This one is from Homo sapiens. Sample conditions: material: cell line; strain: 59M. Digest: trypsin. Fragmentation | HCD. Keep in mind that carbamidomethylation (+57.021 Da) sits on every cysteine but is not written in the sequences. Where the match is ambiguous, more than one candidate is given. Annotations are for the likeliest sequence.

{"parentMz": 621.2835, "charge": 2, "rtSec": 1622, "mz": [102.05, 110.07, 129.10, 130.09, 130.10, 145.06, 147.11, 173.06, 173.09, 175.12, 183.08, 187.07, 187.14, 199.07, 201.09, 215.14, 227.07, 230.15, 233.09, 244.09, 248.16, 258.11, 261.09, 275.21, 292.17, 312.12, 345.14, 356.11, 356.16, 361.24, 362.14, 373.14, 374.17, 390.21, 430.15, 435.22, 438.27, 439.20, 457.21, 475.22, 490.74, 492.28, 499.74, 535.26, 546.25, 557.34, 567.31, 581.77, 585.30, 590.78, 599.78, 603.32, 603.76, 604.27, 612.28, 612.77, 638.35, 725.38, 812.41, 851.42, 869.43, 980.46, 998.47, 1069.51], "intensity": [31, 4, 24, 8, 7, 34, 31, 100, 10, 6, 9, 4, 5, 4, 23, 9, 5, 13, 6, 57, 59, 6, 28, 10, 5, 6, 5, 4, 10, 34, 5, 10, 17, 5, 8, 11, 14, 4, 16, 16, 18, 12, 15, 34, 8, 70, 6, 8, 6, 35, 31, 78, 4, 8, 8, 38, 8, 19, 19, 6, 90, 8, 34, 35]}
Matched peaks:
102.05,E immonium
129.10,y1-H2O
130.09,y1-NH3
145.06,a1
147.11,y1
173.06,b1
173.09,int. AE-CO
183.08,int. AE-H2O
187.07,int. EG
201.09,int. AE
244.09,b2
258.11,int. AEG
275.21,y2
292.17,int. YK
345.14,a3
373.14,b3
430.15,b4
435.22,y8²⁺
438.27,y3
490.74,y9-H2O²⁺
499.74,y9²⁺
535.26,y10²⁺
567.31,y4
612.28,parent-H2O²⁺
612.77,parent-NH3²⁺
638.35,y5
725.38,y6
812.41,y7
851.42,y8-H2O
869.43,y8
980.46,y9-H2O
998.47,y9
1069.51,y10
Call: [+43.0058]-EAEGSSAEYKK 0.99
Mods: carbamylation on the N-terminus | Monoisotopic mass: 1240.5572 Da | Error: -3.8 ppm | Intensity explained: 59% | Cleavages seen: 10 of 10